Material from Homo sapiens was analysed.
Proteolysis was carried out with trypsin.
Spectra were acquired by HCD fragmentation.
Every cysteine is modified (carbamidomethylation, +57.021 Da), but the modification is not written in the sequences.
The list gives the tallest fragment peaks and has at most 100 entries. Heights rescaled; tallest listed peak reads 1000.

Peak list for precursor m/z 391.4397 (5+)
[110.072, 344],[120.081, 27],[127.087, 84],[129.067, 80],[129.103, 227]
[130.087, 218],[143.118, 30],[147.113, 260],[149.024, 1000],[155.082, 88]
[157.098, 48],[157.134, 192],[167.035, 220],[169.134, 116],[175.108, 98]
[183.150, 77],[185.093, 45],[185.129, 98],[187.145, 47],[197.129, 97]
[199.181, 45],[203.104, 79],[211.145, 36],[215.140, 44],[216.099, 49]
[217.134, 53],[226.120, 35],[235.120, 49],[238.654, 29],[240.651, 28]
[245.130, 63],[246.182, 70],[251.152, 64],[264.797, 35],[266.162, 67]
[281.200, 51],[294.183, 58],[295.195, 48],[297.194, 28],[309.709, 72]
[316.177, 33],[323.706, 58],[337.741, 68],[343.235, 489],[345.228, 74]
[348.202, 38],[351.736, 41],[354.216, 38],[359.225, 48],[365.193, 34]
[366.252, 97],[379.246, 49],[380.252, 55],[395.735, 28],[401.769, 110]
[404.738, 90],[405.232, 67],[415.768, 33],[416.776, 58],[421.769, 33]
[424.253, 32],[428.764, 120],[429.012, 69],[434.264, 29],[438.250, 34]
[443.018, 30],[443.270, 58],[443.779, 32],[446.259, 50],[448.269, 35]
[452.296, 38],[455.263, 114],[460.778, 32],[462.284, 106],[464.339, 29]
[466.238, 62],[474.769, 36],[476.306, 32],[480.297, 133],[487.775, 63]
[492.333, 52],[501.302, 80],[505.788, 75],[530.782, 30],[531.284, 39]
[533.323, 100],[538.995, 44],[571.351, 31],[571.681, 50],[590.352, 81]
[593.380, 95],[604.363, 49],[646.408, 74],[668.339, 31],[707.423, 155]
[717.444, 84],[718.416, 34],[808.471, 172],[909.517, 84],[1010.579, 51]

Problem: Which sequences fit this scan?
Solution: LAGPLHKIITTTNLHPVK
P(correct): 99%

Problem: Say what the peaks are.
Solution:
  147.113 y1
  246.182 y2
  343.235 y3
  480.297 y4
  240.651 y4++
  593.380 y5
  297.194 y5++
  707.423 y6
  354.216 y6++
  808.471 y7
  404.738 y7++
  909.517 y8
  455.263 y8++
  505.788 y9++
  501.302 y13+++
  538.995 y14+++
  571.351 y15+++
  590.352 y16+++
  185.129 b2
  717.444 b7
  359.225 b7++
  415.768 b8++
  129.103 y1-H2O
  130.087 y1-NH3
  462.284 y4-H2O
  395.735 y7-H2O++
  446.259 y8-H2O++
  157.134 a2
  226.120 int AGP
  348.202 int PLH
  365.193 int NLH
  379.246 int LHK
  492.333 int LHKI
  110.072 immonium H
  571.681 y15+++ 13C

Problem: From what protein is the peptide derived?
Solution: Ankyrin repeat and MYND domain-containing protein 2 (ANKMY2, Q8IV38), residues 160 to 177.

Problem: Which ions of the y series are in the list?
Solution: y1, y2, y3, y4, y5, y6, y7, y8, y9, y13, y14, y15 and y16.

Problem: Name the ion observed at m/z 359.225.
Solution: The peak at m/z 359.225 is b7++: the first 7 residues (LAGPLHK), charge 2+.

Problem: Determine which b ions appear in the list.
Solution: b2, b7 and b8.